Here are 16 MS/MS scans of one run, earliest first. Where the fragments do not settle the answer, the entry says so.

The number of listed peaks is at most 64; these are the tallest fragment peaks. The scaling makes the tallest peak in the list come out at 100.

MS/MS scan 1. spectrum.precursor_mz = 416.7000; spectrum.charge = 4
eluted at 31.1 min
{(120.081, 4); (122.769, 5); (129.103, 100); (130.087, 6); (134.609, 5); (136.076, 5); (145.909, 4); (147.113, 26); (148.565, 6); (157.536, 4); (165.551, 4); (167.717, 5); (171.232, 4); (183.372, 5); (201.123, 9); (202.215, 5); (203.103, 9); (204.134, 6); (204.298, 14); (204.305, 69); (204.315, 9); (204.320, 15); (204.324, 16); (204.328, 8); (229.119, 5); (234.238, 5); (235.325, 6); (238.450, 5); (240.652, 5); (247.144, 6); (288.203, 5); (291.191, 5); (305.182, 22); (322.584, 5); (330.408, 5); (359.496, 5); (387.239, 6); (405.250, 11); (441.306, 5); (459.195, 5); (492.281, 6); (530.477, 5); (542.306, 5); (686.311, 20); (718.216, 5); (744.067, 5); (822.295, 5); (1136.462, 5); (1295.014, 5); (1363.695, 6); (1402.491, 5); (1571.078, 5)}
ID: unknown
Precursor neutral mass: 1662.771 Da

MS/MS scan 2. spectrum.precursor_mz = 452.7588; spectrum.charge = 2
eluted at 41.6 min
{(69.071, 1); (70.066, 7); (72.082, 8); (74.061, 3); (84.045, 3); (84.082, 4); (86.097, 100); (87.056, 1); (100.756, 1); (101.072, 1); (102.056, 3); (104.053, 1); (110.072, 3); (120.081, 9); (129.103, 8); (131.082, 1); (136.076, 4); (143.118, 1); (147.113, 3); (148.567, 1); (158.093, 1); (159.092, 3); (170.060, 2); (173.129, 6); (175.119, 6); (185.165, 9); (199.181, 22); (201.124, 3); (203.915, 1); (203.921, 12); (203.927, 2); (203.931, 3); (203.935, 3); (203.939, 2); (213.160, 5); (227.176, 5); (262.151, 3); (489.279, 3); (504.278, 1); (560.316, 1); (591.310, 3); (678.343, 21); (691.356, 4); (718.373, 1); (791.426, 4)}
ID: ILSSLESR
Assignment confidence: strong, 95%
Error: +0.6 ppm; Share of listed intensity explained: 63%; Precursor neutral mass: 903.503 Da
Peaks accounted for:
- y1, 175.119
- y2, 262.151
- y4, 504.278
- y5, 591.310
- y6, 678.343
- y7, 791.426
- b2, 227.176
- y1-NH3, 158.093
- a2, 199.181
- internal-LS-CO, 173.129
- internal-LS, 201.124
- imm(E-H2O), 84.045
- imm(L/I), 86.097
- imm(E), 102.056

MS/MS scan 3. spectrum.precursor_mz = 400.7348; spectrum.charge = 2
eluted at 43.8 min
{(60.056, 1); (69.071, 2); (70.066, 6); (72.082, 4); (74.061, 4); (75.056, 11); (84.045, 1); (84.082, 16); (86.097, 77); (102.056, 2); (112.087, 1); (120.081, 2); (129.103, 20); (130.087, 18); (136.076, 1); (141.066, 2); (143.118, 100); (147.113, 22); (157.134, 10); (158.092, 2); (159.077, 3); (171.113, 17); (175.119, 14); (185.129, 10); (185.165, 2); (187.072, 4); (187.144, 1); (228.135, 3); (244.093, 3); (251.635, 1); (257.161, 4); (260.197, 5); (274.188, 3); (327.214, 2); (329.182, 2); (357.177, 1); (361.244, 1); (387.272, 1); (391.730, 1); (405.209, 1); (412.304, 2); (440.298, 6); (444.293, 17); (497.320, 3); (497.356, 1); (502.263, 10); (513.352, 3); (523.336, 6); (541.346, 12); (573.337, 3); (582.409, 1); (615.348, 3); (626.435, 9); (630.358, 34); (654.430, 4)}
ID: GIGEGIVR
Assignment confidence: strong, 95%
Error: -0.2 ppm; Share of listed intensity explained: 60%; Precursor neutral mass: 799.455 Da
Peaks accounted for:
- y1, 175.119
- y2, 274.188
- y3, 387.272
- y4, 444.293
- y5, 573.337
- y6, 630.358
- b2, 171.113
- b3, 228.135
- b4, 357.177
- y1-NH3, 158.092
- y2-NH3, 257.161
- a2, 143.118
- a4, 329.182
- p-H2O++, 391.730
- internal-GE-CO, 159.077
- internal-GE, 187.072
- internal-GEG, 244.093
- imm(V), 72.082
- imm(E-H2O), 84.045
- imm(L/I), 86.097
- imm(E), 102.056
- imm(R-NH3), 112.087

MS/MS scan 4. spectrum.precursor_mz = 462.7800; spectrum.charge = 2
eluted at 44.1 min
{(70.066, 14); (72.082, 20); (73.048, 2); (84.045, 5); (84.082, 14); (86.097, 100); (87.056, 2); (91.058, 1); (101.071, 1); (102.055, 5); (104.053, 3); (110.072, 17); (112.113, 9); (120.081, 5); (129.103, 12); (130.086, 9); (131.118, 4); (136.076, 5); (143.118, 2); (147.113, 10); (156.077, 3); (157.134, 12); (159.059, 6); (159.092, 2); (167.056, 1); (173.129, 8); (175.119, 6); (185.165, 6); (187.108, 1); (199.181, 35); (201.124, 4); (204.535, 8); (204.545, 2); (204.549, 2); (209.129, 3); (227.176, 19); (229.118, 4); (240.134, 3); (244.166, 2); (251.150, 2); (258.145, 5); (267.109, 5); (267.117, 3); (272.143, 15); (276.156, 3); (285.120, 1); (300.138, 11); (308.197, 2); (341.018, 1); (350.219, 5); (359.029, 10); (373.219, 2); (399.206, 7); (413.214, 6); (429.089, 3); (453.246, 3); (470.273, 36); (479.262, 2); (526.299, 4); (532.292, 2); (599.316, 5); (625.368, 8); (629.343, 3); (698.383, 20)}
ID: IIVEPPTR
Assignment confidence: strong, 85%
Error: +1.5 ppm; Share of listed intensity explained: 52%; Precursor neutral mass: 923.545 Da
Peaks accounted for:
- y1, 175.119
- y3, 373.219
- y4, 470.273
- y5, 599.316
- y6, 698.383
- b2, 227.176
- y4-NH3, 453.246
- a2, 199.181
- internal-VE-CO, 201.124
- internal-VE, 229.118
- imm(P), 70.066
- imm(V), 72.082
- imm(E-H2O), 84.045
- imm(L/I), 86.097
- imm(E), 102.055

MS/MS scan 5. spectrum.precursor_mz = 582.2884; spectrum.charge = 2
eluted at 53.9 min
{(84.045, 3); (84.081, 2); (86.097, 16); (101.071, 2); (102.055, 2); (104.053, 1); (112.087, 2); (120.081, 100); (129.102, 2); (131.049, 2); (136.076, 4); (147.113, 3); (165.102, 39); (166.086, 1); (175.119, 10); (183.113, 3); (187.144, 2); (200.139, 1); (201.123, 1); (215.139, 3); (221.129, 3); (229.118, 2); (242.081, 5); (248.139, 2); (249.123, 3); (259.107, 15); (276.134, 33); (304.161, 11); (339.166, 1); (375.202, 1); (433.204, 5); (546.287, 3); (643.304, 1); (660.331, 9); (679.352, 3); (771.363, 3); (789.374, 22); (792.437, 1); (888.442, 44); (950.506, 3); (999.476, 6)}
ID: unknown
Precursor neutral mass: 1162.562 Da

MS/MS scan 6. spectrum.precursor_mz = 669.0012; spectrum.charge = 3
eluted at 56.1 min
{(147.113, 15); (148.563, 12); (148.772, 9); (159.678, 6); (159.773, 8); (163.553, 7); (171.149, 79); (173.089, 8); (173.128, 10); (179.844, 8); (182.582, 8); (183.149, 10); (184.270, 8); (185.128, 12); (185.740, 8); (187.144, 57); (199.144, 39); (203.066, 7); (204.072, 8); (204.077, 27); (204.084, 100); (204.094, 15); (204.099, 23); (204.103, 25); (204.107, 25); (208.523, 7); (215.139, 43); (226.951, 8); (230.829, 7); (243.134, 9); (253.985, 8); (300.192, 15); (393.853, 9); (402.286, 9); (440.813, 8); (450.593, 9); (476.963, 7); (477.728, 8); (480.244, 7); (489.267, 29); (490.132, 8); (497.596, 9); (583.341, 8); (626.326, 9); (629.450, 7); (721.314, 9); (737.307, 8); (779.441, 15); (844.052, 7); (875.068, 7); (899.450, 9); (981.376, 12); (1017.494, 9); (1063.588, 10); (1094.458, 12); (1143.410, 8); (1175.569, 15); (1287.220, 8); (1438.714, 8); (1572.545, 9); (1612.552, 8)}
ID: VVTLSDSQGTIYDHGGLDK
Assignment confidence: strong, 90%
Error: +0.9 ppm; Share of listed intensity explained: 23%; Precursor neutral mass: 2003.982 Da
Peaks accounted for:
- y1, 147.113
- y5, 489.267
- y6, 626.326
- y9, 1017.494
- y11, 1175.569
- b2, 199.144
- b3, 300.192
- a2, 171.149

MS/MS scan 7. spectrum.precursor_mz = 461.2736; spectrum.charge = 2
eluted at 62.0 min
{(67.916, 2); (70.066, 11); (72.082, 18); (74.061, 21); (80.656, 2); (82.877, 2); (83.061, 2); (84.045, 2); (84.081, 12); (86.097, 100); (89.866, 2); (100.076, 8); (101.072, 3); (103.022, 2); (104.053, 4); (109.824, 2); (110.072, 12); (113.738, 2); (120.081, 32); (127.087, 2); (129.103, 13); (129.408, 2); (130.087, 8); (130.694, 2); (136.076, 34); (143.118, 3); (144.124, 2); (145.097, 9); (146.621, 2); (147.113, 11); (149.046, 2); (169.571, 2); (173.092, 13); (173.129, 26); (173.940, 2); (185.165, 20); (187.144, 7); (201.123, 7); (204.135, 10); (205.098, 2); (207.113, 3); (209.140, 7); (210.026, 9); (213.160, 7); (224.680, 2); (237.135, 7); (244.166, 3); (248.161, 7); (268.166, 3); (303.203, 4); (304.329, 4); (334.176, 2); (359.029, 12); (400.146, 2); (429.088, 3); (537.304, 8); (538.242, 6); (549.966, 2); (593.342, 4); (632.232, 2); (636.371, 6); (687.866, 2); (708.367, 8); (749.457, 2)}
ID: ATLVSFVGK
Assignment confidence: strong, 90%
Error: -0.5 ppm; Share of listed intensity explained: 56%; Precursor neutral mass: 920.533 Da
Peaks accounted for:
- y1, 147.113
- y2, 204.135
- y3, 303.203
- y5, 537.304
- y6, 636.371
- y7, 749.457
- b2, 173.092
- y1-H2O, 129.103
- y1-NH3, 130.087
- b3-H2O, 268.166
- a2, 145.097
- internal-LV-CO, 185.165
- internal-LV, 213.160
- internal-VSF, 334.176
- imm(V), 72.082
- imm(T), 74.061
- imm(K-NH3), 84.081
- imm(L/I), 86.097
- imm(F), 120.081

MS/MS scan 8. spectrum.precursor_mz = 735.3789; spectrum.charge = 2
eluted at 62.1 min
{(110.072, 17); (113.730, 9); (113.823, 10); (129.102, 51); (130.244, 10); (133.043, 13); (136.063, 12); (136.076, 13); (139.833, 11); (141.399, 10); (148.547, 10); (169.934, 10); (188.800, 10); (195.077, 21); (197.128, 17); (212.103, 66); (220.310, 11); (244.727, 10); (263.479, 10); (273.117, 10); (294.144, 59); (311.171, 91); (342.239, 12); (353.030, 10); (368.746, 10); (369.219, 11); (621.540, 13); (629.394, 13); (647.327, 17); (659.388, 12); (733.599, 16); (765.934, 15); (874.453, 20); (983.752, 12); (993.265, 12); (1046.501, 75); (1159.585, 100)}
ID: NPVIGDQVATNWR
Assignment confidence: strong, 90%
Error: +0.7 ppm; Share of listed intensity explained: 56%; Precursor neutral mass: 1468.743 Da
Peaks accounted for:
- y5, 647.327
- y7, 874.453
- y9, 1046.501
- y10, 1159.585
- b2, 212.103
- b3, 311.171
- b2-NH3, 195.077
- b3-NH3, 294.144
- internal-PV, 197.128

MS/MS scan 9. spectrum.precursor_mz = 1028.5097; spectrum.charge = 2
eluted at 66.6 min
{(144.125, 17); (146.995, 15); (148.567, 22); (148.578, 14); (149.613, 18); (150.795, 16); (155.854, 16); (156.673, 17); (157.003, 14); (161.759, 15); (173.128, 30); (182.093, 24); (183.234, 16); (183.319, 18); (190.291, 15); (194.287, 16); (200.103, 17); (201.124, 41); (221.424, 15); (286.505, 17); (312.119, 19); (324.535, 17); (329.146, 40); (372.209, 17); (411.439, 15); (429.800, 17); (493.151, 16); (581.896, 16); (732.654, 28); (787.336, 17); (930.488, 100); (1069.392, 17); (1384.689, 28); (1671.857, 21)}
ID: QAEIETPLEDPSTGDLVNK
Assignment confidence: weak, 60%
Precursor neutral mass: 2055.005 Da
Peaks accounted for:
- y9, 930.488
- y13, 1384.689
- b2, 200.103
- b3, 329.146
- b2-H2O, 182.093
- b3-NH3, 312.119

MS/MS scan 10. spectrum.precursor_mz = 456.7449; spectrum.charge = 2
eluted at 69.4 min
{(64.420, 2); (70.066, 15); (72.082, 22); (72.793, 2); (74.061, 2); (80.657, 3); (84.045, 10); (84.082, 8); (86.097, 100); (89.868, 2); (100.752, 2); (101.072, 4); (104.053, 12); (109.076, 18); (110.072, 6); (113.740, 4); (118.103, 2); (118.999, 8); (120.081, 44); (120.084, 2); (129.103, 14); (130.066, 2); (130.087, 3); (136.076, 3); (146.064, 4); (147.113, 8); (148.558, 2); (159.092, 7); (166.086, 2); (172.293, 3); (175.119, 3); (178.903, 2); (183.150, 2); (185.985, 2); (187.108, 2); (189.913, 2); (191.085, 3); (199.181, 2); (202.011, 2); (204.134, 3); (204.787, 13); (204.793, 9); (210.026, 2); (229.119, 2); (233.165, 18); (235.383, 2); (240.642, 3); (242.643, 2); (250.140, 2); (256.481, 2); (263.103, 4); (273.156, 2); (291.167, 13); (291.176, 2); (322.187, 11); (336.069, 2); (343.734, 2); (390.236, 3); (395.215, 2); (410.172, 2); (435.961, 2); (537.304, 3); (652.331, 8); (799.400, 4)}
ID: LFDFVSGK
Assignment confidence: very strong, 99%
Error: -0.0 ppm; Share of listed intensity explained: 58%; Precursor neutral mass: 911.475 Da
Peaks accounted for:
- y1, 147.113
- y2, 204.134
- y3, 291.167
- y4, 390.236
- y5, 537.304
- y6, 652.331
- y7, 799.400
- y1-H2O, 129.103
- y1-NH3, 130.087
- y2-NH3, 187.108
- y3-H2O, 273.156
- a2, 233.165
- internal-FD, 263.103
- internal-FDF, 410.172
- imm(V), 72.082
- imm(K-NH3), 84.082
- imm(L/I), 86.097
- imm(F), 120.081

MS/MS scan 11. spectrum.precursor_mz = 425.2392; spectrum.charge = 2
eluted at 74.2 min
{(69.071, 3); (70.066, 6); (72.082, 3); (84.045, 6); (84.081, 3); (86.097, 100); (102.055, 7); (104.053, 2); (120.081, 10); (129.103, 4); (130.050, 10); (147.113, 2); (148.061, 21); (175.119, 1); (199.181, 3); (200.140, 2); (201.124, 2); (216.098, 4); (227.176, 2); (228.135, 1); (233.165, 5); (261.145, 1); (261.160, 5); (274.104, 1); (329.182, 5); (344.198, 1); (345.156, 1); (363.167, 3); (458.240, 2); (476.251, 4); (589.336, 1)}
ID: IFTNIIE
Assignment confidence: moderate, 75%
Precursor neutral mass: 848.464 Da
Peaks accounted for:
- y1, 148.061
- y2, 261.145
- b2, 261.160
- b4, 476.251
- b5, 589.336
- y1-H2O, 130.050
- b3-H2O, 344.198
- b4-H2O, 458.240
- a2, 233.165
- internal-II-CO, 199.181
- internal-NI-CO, 200.140
- internal-TN, 216.098
- internal-II, 227.176
- internal-NI, 228.135
- internal-TNI, 329.182
- internal-FTN-H2O, 345.156
- internal-FTN, 363.167
- imm(E-H2O), 84.045
- imm(L/I), 86.097
- imm(E), 102.055
- imm(F), 120.081

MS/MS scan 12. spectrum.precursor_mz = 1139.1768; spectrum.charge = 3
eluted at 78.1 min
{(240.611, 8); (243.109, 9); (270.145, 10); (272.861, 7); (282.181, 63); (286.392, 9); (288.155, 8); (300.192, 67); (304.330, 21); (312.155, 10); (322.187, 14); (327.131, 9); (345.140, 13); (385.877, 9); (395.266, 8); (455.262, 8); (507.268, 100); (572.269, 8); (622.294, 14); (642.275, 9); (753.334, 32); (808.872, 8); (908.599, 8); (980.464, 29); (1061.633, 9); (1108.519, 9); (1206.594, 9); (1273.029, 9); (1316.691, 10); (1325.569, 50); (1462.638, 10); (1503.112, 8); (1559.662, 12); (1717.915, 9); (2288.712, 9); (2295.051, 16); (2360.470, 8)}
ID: LVSLSEQNLVDC(cam)SASYGNH(ox)GC(cam)QGGLMDNAFR
Assignment confidence: strong, 90%
Error: +1.7 ppm; Share of listed intensity explained: 70%; Precursor neutral mass: 3414.509 Da
Peaks accounted for:
- y2, 322.187
- y4, 507.268
- y5, 622.294
- y6, 753.334
- y9, 980.464
- y10, 1108.519
- y12, 1325.569
- y23++, 1273.029
- b3, 300.192
- b3-H2O, 282.181
- b4-H2O, 395.266
- internal-QN, 243.109
- internal-SLS-H2O, 270.145
- internal-SLS, 288.155
- internal-SEQ-H2O, 327.131
- internal-SEQ, 345.140
- internal-QNLV, 455.262

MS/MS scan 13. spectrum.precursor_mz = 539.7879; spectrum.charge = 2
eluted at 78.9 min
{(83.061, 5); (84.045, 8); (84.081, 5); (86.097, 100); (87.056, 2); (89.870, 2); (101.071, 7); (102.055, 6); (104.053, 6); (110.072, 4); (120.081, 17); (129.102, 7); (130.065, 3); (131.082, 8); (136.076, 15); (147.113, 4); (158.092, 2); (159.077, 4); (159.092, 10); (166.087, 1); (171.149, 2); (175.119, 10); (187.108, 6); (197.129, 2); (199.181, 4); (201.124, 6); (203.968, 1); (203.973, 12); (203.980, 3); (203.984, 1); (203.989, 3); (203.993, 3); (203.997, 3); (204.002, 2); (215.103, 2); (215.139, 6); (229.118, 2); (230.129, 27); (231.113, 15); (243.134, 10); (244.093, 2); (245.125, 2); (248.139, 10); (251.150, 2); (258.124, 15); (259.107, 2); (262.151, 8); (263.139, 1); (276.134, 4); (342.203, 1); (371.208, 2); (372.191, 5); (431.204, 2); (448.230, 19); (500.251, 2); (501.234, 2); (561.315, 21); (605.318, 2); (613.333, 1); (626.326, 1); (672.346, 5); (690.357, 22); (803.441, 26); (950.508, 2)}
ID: QFLEIWSR
Assignment confidence: very strong, 99%
Error: +0.5 ppm; Share of listed intensity explained: 66%; Precursor neutral mass: 1077.561 Da
Peaks accounted for:
- y1, 175.119
- y2, 262.151
- y3, 448.230
- y4, 561.315
- y5, 690.357
- y6, 803.441
- y7, 950.508
- b2, 276.134
- y1-NH3, 158.092
- y2-NH3, 245.125
- y3-NH3, 431.204
- y5-H2O, 672.346
- b2-H2O, 258.124
- b2-NH3, 259.107
- b3-H2O, 371.208
- b3-NH3, 372.191
- b4-H2O, 500.251
- b4-NH3, 501.234
- b5-H2O, 613.333
- a1, 101.071
- a2, 248.139
- internal-LE-CO, 215.139
- internal-LE, 243.134
- imm(E-H2O), 84.045
- imm(L/I), 86.097
- imm(E), 102.055
- imm(F), 120.081
- imm(W), 159.092

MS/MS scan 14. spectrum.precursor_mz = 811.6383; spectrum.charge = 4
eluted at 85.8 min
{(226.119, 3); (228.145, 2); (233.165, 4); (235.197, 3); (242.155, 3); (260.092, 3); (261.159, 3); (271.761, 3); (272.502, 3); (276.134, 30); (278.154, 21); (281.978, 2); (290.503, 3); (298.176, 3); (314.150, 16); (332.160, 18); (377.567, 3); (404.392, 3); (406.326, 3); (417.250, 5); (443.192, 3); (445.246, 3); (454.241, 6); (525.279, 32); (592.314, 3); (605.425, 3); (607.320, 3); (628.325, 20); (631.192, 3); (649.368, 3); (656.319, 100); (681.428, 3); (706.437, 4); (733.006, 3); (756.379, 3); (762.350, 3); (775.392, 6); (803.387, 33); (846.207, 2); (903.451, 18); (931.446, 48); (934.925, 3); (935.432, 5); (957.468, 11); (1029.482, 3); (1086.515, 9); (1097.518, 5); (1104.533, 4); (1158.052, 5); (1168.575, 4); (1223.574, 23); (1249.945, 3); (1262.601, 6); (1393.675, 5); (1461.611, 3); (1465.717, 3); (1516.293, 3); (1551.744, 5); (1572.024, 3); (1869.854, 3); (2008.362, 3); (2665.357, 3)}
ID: unassigned
Precursor neutral mass: 3242.524 Da

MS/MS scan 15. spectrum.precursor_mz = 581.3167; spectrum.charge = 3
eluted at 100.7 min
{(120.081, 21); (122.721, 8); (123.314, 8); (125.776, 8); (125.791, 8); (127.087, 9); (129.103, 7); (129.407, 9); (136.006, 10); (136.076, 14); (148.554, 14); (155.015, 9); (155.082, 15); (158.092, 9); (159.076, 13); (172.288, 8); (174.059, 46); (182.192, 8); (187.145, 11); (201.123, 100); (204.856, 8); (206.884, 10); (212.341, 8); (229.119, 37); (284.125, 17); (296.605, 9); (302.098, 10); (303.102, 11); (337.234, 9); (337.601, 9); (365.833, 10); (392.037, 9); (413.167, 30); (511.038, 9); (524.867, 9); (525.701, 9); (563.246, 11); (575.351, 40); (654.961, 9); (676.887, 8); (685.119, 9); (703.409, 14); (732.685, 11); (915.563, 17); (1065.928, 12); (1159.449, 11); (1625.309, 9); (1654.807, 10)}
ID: DLDSIGPEIVQTLSVR
Assignment confidence: strong, 90%
Error: +1.4 ppm; Share of listed intensity explained: 38%; Precursor neutral mass: 1740.928 Da
Peaks accounted for:
- y5, 575.351
- y6, 703.409
- y8, 915.563
- b2, 229.119
- y1-NH3, 158.092
- b4-H2O, 413.167
- a2, 201.123
- internal-GPE, 284.125

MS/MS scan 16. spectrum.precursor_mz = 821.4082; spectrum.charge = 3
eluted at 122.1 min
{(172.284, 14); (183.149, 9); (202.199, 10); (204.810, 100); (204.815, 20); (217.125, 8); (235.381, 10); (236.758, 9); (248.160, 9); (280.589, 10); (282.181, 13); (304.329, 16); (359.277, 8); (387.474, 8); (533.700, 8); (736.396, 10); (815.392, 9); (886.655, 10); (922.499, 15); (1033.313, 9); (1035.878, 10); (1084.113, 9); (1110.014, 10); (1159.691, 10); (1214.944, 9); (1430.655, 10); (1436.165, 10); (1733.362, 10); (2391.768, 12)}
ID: unknown
Precursor neutral mass: 2461.203 Da

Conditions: Protein digestion was performed with trypsin. Analysis was carried out on Q Exactive.